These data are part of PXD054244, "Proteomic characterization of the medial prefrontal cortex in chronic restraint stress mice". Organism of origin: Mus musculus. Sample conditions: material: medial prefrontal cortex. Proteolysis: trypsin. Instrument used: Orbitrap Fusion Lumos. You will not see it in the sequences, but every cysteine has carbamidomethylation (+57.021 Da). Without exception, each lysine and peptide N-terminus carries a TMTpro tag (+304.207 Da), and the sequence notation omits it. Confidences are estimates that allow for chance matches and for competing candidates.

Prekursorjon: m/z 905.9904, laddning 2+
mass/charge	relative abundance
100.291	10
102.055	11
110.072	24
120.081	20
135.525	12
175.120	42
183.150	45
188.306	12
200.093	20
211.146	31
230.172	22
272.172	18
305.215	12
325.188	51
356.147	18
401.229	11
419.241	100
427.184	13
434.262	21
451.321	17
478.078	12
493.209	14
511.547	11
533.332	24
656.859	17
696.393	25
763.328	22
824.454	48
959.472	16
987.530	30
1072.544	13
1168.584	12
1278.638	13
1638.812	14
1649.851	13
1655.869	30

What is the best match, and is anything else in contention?
EVYQPGSVLDFPR
Conf.: almost certain
Also possible: none in contention

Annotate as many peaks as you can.
419.241: y3, 824.454: b4, 175.120: y1, 987.530: y9, 696.393: b3, 533.332: b2, 434.262: b1, 120.081: imm. F, 272.172: y2, 1278.638: y11, 305.215: tag ion, 102.055: imm. E, 401.229: y3-H2O

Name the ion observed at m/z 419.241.
m/z 419.241 represents y3, namely the last 3 residues (FPR), charge 1+.

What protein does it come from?
Guanine nucleotide-binding protein-like 1 (Gnl1, P36916), residues 119 to 131.